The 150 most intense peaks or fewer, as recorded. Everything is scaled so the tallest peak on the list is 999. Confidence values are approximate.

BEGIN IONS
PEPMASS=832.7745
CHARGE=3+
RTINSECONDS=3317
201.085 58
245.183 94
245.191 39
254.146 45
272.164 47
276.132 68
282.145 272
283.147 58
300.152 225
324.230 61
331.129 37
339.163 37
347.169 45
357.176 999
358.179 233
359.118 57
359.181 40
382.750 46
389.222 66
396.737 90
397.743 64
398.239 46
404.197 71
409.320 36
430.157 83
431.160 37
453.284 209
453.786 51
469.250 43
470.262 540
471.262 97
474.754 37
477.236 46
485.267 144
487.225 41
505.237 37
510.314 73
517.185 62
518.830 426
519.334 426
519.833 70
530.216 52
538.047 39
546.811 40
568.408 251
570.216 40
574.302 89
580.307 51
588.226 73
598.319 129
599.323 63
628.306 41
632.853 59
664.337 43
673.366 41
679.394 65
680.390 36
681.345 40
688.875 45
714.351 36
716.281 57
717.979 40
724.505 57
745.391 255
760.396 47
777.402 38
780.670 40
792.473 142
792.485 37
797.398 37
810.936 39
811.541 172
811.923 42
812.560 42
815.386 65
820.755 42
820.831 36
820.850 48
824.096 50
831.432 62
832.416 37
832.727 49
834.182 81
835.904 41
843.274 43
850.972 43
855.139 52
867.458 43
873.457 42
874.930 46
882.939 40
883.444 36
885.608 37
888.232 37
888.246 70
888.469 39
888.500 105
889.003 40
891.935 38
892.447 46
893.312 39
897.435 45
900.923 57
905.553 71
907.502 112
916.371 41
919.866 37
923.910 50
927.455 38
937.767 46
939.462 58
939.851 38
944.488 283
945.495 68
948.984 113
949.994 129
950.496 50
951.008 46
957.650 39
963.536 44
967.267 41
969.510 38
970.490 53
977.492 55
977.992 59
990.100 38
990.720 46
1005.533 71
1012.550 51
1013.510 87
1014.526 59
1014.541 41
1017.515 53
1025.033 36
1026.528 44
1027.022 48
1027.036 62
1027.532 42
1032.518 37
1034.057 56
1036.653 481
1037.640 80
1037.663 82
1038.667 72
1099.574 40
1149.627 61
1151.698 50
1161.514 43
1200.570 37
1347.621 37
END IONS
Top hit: (+42.01)-ASVGLQFQASAGDADPQSRPLLLL, 0.99
Mods: acetylation on the N-terminus; Share of listed intensity explained: 55%; Source protein: Probable aminopeptidase NPEPL1 (Npepl1, Q6NSR8); Protein positions: 2-25; Organism: Mus musculus; Observed mass: 2495.302 Da; Order not fixed by the main ion series: A1-S2, S10-A14, P16-Q17, P20-L22
Marked peaks: 201.085 b2, 245.183 y2, 272.164 a3, 276.132 internal QF, 282.145 b3-18, 283.147 b3-18 isotope, 300.152 b3, 324.230 internal PLL, 339.163 b4-18, 347.169 internal FQA, 357.176 b4, 358.179 b4 isotope, 359.118 internal GDAD, 359.181 b4 2nd isotope, 389.222 internal LQF, 398.239 internal VGLQ, 469.250 internal PQSR, 470.262 b5, 471.262 b5 isotope, 510.314 y9-17(2+), 518.830 y9(2+), 519.334 y9(2+) isotope, 519.833 y9(2+) 2nd isotope, 568.408 y5, 580.307 b6-18, 598.319 b6, 599.323 b6 isotope, 679.394 internal PQSRPL, 688.875 y13-18(2+), 724.505 y6, 745.391 b7, 811.541 y7, 867.458 y17-18(2+), 873.457 b8, 927.455 b9-17, 944.488 b9, 945.495 b9 isotope, 949.994 y18(2+), 950.496 y18(2+) isotope, 1005.533 y19-17(2+), 1013.510 b10-18, 1036.653 y9, 1037.663 y9 isotope, 1038.667 y9 2nd isotope, 1151.698 y10

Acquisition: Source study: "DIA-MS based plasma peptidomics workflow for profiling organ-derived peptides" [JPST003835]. This sample is of Mus musculus origin. Enzyme field: none; sample not digested. Acquired on timsTOF HT.